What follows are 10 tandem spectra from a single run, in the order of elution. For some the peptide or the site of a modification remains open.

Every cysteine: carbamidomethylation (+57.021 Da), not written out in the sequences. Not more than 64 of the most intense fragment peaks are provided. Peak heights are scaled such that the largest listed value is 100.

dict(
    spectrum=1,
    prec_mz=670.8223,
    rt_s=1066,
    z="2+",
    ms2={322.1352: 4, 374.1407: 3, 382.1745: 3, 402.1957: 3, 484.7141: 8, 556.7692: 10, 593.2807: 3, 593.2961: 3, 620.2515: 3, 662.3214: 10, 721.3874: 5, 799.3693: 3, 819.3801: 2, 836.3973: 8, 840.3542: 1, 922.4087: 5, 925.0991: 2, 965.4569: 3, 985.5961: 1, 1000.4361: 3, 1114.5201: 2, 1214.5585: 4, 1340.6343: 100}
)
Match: DIEFDKSSSNAK
Certainty: good, 90%
Other candidates: -
Precursor mass error: +3.3 ppm | Explained intensity: 75% | Observed mass: 1339.630 Da
Labelled peaks: y4-17 (402.20) | y10^2+ (556.77) | y6 (593.30) | b5 (620.25) | y7 (721.39) | y8-17 (819.38) | y8 (836.40) | b8 (922.41) | y9-18 (965.46) | precursor (1340.63)

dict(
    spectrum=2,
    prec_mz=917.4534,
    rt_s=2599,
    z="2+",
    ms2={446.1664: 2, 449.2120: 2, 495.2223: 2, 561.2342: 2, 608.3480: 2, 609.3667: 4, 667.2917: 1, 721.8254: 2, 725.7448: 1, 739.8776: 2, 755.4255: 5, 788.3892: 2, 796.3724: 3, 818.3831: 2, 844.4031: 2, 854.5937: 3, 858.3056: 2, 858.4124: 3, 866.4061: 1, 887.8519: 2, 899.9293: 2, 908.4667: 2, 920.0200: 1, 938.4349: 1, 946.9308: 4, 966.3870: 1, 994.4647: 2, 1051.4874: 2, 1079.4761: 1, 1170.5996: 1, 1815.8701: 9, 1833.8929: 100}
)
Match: EIDHGNDNAIFPHINK
Certainty: good, 90%
Other candidates: -
Precursor mass error: +6.4 ppm | Explained intensity: 69% | Observed mass: 1832.892 Da
Labelled peaks: b4 (495.22) | y5 (608.35) | b13-18^2+ (721.83) | y6 (755.43) | y14^2+ (796.37) | b15^2+ (844.40) | b9 (966.39) | a10 (1051.49) | b10 (1079.48) | precursor (1833.89)

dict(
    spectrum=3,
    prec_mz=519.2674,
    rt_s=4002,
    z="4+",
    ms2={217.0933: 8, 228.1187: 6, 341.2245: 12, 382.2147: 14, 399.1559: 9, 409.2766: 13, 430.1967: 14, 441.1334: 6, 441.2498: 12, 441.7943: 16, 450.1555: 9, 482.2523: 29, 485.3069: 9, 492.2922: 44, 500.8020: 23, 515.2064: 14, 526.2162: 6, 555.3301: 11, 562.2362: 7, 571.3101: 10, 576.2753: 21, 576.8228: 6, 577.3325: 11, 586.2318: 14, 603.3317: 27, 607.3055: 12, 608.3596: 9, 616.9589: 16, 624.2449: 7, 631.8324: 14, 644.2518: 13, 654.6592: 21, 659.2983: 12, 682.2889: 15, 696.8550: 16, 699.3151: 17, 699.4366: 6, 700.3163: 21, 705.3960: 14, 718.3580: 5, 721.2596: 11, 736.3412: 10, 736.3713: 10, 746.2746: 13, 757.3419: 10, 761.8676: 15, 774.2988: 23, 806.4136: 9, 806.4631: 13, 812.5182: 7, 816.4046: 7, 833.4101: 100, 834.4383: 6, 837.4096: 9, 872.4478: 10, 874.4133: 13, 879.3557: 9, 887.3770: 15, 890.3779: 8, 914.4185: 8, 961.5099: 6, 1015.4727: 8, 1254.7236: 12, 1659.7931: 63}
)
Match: IITSHMEGMIKPEDFGIR
Certainty: good, 90%
Other candidates: -
Precursor mass error: +0.9 ppm | Explained intensity: 32% | Observed mass: 2073.040 Da
Labelled peaks: y4 (492.29) | y10^2+ (603.33) | y11^2+ (631.83) | int PEDFGI (659.30) | y6-18 (718.36) | y6 (736.37) | y13^2+ (761.87) | y7-17 (816.40) | y7 (833.41) | y8 (961.51) | y14 (1659.79)

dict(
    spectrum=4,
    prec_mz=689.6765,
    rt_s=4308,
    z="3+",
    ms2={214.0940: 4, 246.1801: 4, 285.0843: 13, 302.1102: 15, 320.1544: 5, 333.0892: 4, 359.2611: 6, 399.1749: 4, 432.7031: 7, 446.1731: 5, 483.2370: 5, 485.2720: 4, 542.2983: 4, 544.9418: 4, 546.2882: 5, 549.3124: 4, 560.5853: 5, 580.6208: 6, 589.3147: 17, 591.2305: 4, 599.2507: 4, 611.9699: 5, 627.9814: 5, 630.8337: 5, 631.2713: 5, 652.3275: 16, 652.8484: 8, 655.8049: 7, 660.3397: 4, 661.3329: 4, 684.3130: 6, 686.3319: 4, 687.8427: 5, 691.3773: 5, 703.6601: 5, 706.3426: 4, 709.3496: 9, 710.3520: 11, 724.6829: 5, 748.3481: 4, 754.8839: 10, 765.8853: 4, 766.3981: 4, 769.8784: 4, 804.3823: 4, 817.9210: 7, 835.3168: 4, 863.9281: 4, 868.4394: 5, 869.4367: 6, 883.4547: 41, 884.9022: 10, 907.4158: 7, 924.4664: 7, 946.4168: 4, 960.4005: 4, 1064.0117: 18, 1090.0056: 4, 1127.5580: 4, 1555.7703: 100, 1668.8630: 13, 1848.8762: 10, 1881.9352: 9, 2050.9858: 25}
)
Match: WDPIPSMLCQNHTQLVK
Certainty: good, 90%
Other candidates: -
Precursor mass error: -0.0 ppm | Explained intensity: 34% | Observed mass: 2066.008 Da
Labelled peaks: y2 (246.18) | b2 (302.11) | y3 (359.26) | y13-17^2+ (769.88) | y15^2+ (883.45) | y9 (1127.56) | y13 (1555.77) | y14 (1668.86)

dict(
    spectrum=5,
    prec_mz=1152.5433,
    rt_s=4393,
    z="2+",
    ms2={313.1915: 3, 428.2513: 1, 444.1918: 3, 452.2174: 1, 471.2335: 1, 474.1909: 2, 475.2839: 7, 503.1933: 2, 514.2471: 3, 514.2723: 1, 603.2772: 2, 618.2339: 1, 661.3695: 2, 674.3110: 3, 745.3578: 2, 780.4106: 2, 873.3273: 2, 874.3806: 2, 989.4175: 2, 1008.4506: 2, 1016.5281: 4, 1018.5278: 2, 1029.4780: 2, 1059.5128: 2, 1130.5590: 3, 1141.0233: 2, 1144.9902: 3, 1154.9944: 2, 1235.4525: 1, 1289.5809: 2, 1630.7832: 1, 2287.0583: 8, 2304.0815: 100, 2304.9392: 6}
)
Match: ISATDWAEGGWNPEESVQLSK
Certainty: good, 90%
Other candidates: -
Precursor mass error: +0.6 ppm | Explained intensity: 13% | Observed mass: 2303.072 Da
Labelled peaks: y4 (475.28) | b6 (674.31) | b7 (745.36) | b8 (874.38) | y18-17^2+ (1008.45) | y9 (1016.53) | y10 (1130.56) | y15 (1630.78)

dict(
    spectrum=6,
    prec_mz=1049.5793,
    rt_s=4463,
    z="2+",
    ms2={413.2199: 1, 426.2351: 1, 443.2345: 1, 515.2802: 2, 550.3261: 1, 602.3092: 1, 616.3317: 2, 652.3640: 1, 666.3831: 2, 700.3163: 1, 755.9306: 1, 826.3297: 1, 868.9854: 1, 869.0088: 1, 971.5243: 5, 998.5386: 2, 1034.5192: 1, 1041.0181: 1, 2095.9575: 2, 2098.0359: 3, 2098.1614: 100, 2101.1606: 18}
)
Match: SKFPQIDVIVGNIATPEAAK
Certainty: tentative, 60%
Other candidates: -
Observed mass: 2097.144 Da
Labelled peaks: b4-17 (443.23) | y5 (515.28) | y6 (616.33) | y15^2+ (755.93) | y10 (971.52) | precursor (2098.16)

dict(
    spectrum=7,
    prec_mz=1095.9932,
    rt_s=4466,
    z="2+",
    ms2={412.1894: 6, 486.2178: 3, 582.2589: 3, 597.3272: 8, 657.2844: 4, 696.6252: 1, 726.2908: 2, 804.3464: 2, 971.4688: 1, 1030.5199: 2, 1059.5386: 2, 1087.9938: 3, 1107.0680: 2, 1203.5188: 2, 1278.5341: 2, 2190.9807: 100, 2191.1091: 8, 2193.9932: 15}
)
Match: GPGEATGSFALECAMDELAHK
Certainty: good, 90%
Other candidates: -
Precursor mass error: -0.1 ppm | Explained intensity: 73% | Observed mass: 2189.972 Da
Labelled peaks: b5 (412.19) | y5 (597.33) | b8 (657.28) | b9 (804.35) | y10 (1203.52) | precursor (2190.98)

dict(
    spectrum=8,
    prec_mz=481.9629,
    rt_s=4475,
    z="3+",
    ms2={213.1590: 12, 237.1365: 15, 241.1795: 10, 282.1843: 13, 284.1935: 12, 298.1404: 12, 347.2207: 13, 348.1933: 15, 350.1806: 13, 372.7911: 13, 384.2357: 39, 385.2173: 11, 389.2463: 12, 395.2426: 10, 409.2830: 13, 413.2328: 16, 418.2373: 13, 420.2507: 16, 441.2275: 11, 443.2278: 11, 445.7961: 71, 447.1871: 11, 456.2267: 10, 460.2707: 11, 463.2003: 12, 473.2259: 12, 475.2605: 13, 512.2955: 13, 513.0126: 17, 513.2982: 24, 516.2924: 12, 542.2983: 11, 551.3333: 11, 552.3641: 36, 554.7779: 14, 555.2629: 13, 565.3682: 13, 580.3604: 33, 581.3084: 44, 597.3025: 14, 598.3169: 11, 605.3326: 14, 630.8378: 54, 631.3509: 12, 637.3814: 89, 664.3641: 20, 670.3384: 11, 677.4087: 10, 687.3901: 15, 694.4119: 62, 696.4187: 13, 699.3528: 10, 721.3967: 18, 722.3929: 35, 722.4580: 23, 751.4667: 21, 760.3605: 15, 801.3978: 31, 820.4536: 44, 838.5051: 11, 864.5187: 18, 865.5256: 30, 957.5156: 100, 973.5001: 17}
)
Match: NRLPVGISLFSLK
Certainty: good, 90%
Other candidates: -
Precursor mass error: +4.1 ppm | Explained intensity: 25% | Observed mass: 1442.867 Da
Labelled peaks: int SLF (348.19) | b3 (384.24) | y7-18^2+ (395.24) | a5 (552.36) | b5 (580.36) | b6 (637.38) | y6 (694.41) | b8-17 (820.45) | y8 (864.52)

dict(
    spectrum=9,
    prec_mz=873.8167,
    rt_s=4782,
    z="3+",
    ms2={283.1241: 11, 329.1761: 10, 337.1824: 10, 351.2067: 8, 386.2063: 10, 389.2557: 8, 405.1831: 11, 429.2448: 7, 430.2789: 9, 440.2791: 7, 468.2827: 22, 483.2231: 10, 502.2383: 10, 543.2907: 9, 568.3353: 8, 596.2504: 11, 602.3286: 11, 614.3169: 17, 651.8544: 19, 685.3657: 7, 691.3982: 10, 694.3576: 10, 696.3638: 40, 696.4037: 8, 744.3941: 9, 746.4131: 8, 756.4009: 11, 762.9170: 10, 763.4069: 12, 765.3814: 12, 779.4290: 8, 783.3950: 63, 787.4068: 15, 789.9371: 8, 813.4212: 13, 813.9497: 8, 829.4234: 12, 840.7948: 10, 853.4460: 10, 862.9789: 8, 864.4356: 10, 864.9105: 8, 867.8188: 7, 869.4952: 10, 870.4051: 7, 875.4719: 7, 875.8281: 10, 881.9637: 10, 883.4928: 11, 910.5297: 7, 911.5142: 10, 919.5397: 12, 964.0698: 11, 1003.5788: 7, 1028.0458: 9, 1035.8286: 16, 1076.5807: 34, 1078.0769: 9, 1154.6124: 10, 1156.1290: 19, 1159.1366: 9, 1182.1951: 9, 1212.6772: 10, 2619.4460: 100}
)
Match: TPIGVVETLKEGADITLVSYGSTLR
Certainty: good, 90%
Other candidates: -
Precursor mass error: +4.4 ppm | Explained intensity: 41% | Observed mass: 2618.428 Da
Labelled peaks: b4-18 (351.21) | int KEGA (386.21) | y3 (389.26) | b5 (468.28) | y6 (696.36) | b7 (696.40) | y7-18 (765.38) | b8-18 (779.43) | y7 (783.40) | precursor-18^3+ (867.82) | b17^2+ (869.50) | b9 (910.53) | y20^2+ (1076.58) | y22^2+ (1154.61) | precursor (2619.45)

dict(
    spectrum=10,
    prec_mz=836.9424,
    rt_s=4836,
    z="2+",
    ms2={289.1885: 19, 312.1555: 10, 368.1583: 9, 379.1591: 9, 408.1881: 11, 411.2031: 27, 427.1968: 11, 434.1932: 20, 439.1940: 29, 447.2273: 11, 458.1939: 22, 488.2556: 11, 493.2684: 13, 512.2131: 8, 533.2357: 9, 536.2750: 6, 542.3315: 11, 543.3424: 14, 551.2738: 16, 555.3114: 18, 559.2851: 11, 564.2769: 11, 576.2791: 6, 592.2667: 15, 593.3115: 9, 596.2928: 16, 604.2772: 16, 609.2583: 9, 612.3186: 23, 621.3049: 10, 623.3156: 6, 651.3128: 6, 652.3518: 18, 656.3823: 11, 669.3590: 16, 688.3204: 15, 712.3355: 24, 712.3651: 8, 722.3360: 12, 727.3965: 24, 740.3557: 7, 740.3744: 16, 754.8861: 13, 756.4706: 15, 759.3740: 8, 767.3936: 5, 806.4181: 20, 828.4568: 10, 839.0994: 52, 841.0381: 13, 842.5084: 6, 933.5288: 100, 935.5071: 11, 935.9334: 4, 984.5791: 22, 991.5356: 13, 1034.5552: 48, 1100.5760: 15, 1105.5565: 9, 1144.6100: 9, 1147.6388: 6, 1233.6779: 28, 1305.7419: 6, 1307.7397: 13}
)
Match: GFYASLTPALFINMK
Certainty: good, 90%
Other candidates: -
Precursor mass error: +0.5 ppm | Explained intensity: 30% | Observed mass: 1671.870 Da
Labelled peaks: b3 (368.16) | a4 (411.20) | b4 (439.19) | y4-17 (488.26) | int PALFI (542.33) | b6-18 (621.30) | y5 (652.35) | a7 (712.37) | b7-18 (722.34) | b7 (740.36) | y8 (933.53) | y9 (1034.56) | y10 (1147.64) | y12 (1305.74)

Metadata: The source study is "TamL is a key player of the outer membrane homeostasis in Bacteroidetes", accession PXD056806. The sample derives from Flavobacterium johnsoniae. The sample: medium: CYE medium. Digestion enzyme: trypsin. Tandem mass spectra were obtained on timsTOF Pro.